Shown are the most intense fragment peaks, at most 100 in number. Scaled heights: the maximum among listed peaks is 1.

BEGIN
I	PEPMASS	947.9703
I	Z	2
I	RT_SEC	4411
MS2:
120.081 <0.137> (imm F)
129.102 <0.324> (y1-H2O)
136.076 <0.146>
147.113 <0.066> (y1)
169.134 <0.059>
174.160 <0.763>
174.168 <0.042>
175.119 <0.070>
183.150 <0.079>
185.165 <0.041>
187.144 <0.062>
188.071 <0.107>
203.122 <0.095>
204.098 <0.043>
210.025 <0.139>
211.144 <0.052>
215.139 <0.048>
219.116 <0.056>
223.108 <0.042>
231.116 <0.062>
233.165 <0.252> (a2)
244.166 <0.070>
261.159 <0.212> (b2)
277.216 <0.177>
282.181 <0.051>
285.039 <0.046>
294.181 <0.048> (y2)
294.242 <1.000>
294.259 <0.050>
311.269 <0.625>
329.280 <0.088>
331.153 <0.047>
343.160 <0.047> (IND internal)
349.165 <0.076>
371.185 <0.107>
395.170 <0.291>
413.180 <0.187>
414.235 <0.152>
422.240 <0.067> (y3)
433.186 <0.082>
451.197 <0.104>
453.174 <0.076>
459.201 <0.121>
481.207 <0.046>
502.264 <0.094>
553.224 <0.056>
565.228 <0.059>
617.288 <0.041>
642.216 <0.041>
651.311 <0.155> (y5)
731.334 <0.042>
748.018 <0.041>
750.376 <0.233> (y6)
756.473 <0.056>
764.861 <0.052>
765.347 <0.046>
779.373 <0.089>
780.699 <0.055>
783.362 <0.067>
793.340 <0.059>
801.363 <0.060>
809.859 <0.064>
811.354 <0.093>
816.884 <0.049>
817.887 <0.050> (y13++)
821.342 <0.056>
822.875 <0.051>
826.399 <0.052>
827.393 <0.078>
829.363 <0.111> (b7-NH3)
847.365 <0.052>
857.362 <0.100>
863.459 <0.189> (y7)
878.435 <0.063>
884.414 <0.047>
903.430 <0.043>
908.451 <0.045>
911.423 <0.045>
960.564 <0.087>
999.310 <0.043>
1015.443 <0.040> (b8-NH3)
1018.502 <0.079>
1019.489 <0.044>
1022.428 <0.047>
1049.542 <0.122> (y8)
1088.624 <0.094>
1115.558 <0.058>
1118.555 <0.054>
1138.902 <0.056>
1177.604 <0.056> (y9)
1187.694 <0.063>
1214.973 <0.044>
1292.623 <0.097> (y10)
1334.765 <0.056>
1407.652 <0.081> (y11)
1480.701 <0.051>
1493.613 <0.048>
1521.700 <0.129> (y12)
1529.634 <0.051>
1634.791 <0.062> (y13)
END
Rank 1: FIINDDQWIVNDQFK
Estimated confidence: 0.99
Precursor mass error: -0.0 ppm
Explained intensity: 24%
Cleavages seen: 12 of 14
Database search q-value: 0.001
Species: Candida albicans
Residues whose order the peaks leave open: F1-I2, N11-D12

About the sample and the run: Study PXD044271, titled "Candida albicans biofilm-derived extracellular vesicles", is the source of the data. Origin (species): Candida albicans. Biofilm EVs (20 µg protein) lysed in SDS with sonication, TCA precipitated, SP3 bead cleanup, DTT/IAA, Trypsin/Lys-C digestion; nanoLC (PepMap C18) coupled to Q Exactive, data-dependent MS/MS, Mascot search against Swiss-Prot Fungi. Sample details: strain: SC5314; material: biofilm-derived extracellular vesicles; medium: RPMI 1640 with HEPES; time: 48 h biofilm growth. Protein cleavage by trypsin. MS/MS acquired on Q Exactive HF.